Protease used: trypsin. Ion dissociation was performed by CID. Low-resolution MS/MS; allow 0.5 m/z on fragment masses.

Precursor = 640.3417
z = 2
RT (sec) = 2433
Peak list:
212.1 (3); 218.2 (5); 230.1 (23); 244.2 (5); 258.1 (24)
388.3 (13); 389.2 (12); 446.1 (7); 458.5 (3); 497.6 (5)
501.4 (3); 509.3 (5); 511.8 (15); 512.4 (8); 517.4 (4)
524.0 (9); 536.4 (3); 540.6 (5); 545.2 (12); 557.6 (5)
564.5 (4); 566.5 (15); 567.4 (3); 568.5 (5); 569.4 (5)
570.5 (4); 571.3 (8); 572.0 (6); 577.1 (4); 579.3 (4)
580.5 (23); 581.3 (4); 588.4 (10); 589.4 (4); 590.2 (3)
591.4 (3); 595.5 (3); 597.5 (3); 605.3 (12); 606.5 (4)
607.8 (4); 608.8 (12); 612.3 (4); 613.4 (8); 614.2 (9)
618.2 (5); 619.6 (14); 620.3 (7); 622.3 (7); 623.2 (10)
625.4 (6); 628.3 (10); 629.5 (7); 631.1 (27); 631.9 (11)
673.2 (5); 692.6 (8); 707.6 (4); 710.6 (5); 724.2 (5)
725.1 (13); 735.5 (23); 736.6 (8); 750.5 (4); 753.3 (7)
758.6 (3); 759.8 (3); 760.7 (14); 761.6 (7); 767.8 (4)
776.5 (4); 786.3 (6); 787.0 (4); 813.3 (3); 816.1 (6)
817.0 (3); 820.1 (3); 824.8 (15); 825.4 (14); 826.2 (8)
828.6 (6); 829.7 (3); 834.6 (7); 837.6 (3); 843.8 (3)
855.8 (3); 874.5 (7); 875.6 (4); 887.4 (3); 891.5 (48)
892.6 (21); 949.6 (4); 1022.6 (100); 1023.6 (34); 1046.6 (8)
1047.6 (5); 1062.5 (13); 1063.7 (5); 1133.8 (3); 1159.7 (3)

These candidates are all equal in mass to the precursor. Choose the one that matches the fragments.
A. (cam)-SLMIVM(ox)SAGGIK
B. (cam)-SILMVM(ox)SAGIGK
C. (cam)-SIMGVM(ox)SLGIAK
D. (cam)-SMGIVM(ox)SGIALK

Best fit: C

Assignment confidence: probable
Fragment annotation:
- 218.2: y2
- 388.3: y4
- 501.4: y5
- 588.4: y6
- 735.5: y7
- 891.5: y9
- 1022.6: y10
- 511.8: y10 2+
- 258.1: b2
- 389.2: b3
- 545.2: b5
- 1062.5: b10
- 571.3: y6-NH3
- 230.1: a2
- 517.4: a5
- 589.4: y6 iso1
- 736.6: y7 iso1
- 892.6: y9 iso1
- 1023.6: y10 iso1
- 1063.7: b10 iso1